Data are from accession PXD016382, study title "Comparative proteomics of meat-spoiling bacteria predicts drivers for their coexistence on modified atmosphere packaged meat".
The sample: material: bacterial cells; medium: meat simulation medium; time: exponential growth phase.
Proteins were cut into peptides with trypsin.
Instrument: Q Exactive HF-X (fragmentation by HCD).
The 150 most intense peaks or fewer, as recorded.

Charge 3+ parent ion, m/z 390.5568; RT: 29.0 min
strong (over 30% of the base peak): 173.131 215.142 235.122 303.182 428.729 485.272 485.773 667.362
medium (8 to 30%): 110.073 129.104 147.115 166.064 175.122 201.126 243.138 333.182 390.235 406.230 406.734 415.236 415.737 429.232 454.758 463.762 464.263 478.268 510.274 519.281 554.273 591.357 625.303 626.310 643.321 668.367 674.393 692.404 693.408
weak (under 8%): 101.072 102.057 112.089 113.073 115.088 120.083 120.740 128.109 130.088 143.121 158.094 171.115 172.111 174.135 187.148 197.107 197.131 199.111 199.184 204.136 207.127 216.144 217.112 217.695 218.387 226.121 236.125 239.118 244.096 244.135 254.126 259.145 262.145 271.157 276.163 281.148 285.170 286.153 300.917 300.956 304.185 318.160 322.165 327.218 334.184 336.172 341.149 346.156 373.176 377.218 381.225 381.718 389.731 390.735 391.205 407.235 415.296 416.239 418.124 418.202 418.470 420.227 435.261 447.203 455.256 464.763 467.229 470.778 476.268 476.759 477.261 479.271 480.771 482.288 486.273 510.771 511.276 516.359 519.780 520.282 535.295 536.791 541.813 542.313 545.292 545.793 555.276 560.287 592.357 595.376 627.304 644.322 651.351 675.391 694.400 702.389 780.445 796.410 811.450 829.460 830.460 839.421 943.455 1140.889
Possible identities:
1. SLIGRPQDQR 0.99
Modifications: none
Chemical formula: C48H84N18O16
Calculated monoisotopic mass: 1168.6313 Da
Error: +14.8 ppm
Protein's organism: Brochothrix thermosphacta
Fragment matches: 175.122 = y1 | 303.182 = y2 | 643.321 = y5 | 322.165 = y5 2+ | 428.729 = y7 2+ | 485.272 = y8 2+ | 541.813 = y9 2+ | 201.126 = b2 | 158.094 = y1-NH3 | 285.170 = y2-H2O | 286.153 = y2-NH3 | 839.421 = y7-NH3 | 476.268 = y8-H2O 2+ | 476.759 = y8-NH3 2+ | 173.131 = a2 | 143.121 = int IG-CO | 171.115 = int IG | 226.121 = int PQ | 244.096 = int QD | 327.218 = int IGR | 341.149 = int PQD | 101.072 = Imm-Q | 112.089 = Imm-R-NH3 | 174.135 = a2 isotope | 304.185 = y2 isotope | 429.232 = y7 2+ isotope | 485.773 = y8 2+ isotope | 486.273 = y8 2+ 2nd isotope | 542.313 = y9 2+ isotope | 644.322 = y5 isotope